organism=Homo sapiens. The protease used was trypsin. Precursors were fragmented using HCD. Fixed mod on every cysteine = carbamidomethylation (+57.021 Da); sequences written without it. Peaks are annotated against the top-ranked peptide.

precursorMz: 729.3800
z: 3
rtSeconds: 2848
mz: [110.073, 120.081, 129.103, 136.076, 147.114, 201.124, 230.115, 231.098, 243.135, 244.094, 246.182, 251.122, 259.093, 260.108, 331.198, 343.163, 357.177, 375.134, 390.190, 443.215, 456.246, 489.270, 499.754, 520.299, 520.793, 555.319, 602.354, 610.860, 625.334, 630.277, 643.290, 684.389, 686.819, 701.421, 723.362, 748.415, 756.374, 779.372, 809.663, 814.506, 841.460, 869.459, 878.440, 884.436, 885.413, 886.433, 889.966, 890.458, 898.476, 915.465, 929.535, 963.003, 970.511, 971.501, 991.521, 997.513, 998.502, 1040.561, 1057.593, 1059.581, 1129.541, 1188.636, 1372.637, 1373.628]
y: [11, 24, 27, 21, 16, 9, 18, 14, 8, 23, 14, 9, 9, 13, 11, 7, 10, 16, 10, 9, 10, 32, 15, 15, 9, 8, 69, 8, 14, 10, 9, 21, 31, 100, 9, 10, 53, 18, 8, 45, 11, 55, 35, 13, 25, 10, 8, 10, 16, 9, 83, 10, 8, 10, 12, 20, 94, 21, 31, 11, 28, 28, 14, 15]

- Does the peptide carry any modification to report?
  Yes, the peptide bears deamidation on Q8.

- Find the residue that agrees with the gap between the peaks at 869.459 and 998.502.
  Delta = 129.043; match: glutamine (Q) with deamidation (residue mass 129.043).

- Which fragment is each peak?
    147.114 y1+ +K
  246.182 y2+ +V
  489.270 y4+ +NE
  602.354 y5+ +L
  701.421 y6+ +V
  814.506 y7+ +I
  929.535 y8+ +D
  1057.593 y9+ +Q
  1188.636 y10+ +M
  625.334 b5+
  756.374 b6+ +M
  869.459 b7+ +L
  998.502 b8+ +Q(deam)
  499.754 b8++
  1129.541 b9+ +M
  1372.637 b11+ +QD
  686.819 b11++
  129.103 y1-H2O+
  1040.561 y9-NH3+
  520.299 y9-H2O++
  841.460 a7+
  970.511 a8+
  231.098 int(EE-CO)
  243.135 int(LQ(deam))
  244.094 int(QD)
  259.093 int(EE)
  260.108 int(MQ)
  343.163 int(NEV)
  357.177 int(QDI)
  375.134 int(MQD)
  456.246 int(QDIV)
  643.290 int(PREEM)

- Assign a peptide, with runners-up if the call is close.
  IPREEMLQ(deam)MQDIVLNEVK (99%)